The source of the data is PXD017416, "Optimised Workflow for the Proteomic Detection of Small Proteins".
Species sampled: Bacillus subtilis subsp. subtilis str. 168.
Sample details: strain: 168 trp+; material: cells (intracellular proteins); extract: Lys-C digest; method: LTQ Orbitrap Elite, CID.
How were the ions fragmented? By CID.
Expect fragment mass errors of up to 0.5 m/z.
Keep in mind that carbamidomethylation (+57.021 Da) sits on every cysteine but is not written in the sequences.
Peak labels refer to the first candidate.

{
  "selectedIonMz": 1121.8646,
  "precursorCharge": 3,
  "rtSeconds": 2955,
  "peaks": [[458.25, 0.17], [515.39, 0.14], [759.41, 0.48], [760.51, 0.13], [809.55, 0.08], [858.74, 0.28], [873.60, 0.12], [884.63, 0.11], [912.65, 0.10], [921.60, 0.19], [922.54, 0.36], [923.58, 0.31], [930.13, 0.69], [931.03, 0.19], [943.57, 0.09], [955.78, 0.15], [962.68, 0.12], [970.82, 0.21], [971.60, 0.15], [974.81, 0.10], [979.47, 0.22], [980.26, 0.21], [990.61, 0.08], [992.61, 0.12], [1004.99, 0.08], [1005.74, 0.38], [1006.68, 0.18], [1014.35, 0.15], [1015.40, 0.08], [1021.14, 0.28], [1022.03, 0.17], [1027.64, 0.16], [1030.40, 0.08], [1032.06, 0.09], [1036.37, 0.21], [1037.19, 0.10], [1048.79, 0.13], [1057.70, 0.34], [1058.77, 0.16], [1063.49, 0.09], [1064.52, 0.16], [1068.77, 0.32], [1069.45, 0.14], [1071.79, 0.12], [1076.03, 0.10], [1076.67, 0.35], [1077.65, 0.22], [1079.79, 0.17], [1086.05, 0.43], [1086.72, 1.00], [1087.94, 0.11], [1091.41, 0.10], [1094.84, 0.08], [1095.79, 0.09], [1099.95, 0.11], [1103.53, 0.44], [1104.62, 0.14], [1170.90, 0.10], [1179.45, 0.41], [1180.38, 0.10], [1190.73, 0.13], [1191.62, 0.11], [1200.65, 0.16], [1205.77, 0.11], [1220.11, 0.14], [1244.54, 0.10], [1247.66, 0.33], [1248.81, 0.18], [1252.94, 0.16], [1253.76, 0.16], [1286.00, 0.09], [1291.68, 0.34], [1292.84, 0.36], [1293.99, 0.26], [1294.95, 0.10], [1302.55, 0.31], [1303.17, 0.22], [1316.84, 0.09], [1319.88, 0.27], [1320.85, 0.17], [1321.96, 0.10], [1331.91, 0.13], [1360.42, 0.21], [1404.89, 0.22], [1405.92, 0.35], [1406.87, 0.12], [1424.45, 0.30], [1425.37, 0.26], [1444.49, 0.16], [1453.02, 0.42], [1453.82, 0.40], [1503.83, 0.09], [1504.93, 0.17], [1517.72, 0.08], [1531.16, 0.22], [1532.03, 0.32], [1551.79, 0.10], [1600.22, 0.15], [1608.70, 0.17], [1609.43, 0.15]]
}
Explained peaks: y5 = 515.39 | y7 = 759.41 | y8 = 858.74 | y9 = 1005.74 | y10 = 1076.67 | y11 = 1205.77 | y12 = 1292.84 | y13 = 1405.92 | y14 = 1504.93 | y15^2+ = 809.55 | b10 = 1071.79 | b11 = 1200.65 | b12 = 1331.91 | b14 = 1517.72 | b16^2+ = 873.60 | b17^2+ = 930.13 | b19^2+ = 1036.37 | b20^2+ = 1079.79 | b22^2+ = 1179.45 | b24^2+ = 1302.55 | b25^2+ = 1360.42 | y7 isotope = 760.51 | y9 isotope = 1006.68 | y10 isotope = 1077.65 | y12 isotope = 1293.99 | y13 isotope = 1406.87
Sequence: SAIANAEHNYEMDANNLVISQ[+0.9840]AFVDEGPTLK as its M+1 isotope 70%; else SAIANAEHNYEMDANN[+0.9840]LVISQAFVDEGPTLK as its M+1 isotope 20%
Species: Bacillus subtilis
Measured neutral mass: 3362.572 Da (M+1 peak)